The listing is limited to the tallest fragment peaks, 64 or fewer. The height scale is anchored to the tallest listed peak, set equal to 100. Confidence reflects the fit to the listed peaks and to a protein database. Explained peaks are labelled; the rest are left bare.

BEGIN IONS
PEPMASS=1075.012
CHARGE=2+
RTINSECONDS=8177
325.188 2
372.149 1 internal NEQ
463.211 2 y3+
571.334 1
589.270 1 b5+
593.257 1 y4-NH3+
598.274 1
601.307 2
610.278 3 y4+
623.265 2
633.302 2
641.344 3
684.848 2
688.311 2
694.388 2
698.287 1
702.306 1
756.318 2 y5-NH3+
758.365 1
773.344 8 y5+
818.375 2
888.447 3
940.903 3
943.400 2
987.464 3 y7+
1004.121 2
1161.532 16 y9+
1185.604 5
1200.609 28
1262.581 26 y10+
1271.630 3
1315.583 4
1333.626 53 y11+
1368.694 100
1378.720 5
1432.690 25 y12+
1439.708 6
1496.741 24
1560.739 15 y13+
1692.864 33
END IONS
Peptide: LTMNEQVATSSTLYFQC[Carbamidomethyl]R, probability 99%
Modifications: carbamidomethylation on C17 | Monoisotopic mass: 2147.9980 Da | Intensity explained: 39% | Bonds covered: 9 of 17 | Source protein: SAG-related sequence protein SRS48Q (TGVEG_442290, V4Z6T0) | Species: Toxoplasma gondii | Precursor neutral mass: 2148.009 Da | Residues the ladder does not order: L1-E5, T12-L13, Q16-R18
Likely co-fragmented peptide: VLGSTPVGAPAPSGASETPLWR (2+, m/z 1075.57): 571.334: y4+, 1200.609: y11+, 1368.694: y13+, 1692.864: y17+

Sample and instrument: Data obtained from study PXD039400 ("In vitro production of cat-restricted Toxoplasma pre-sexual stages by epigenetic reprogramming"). The study covers Homo sapiens and Toxoplasma gondii RH. The sample: strain: RH AP2XII-1 mAID / AP2XI-2 mAID; material: infected human foreskin fibroblast cells; genotype: AP2XII-1 and AP2XI-2 conditional double knockdown (auxin-inducible degron); treatment: indole-3-acetic acid (AP2 depletion); time: 48 h; medium: DMEM with 10% fetal bovine serum. Digestion of the proteins employed trypsin. These spectra were measured on Q Exactive HF.